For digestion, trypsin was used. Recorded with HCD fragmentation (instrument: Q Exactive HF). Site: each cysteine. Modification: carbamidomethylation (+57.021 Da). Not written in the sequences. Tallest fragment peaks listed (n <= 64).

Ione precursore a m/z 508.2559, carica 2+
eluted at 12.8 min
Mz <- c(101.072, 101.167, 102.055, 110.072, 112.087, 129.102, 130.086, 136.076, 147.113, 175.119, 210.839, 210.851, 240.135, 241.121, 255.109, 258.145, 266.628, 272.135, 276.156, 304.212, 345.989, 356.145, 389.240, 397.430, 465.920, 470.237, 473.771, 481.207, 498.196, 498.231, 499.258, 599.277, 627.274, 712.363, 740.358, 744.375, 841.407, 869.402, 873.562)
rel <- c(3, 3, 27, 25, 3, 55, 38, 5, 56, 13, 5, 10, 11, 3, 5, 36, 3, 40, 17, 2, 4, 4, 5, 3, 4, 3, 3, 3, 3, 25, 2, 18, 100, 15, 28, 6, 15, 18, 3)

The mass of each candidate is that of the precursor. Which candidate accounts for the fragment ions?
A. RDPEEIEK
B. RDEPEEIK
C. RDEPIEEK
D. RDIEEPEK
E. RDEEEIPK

Answer: A
Compare the matched b and y ions: 9 for A, 7 for B, 7 for C, 6 for D and 4 for E.

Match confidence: 99%
Labelled peaks: {"102.055": "immonium E", "112.087": "immonium R-NH3", "129.102": "y1-H2O", "130.086": "y1-NH3", "147.113": "y1", "255.109": "b2-NH3", "258.145": "y2-H2O", "272.135": "b2", "276.156": "y2", "356.145": "int PEE", "389.240": "y3", "470.237": "a4", "481.207": "b4-NH3", "498.231": "b4", "599.277": "a5", "627.274": "b5", "712.363": "a6", "740.358": "b6", "744.375": "y6", "841.407": "a7", "869.402": "b7"}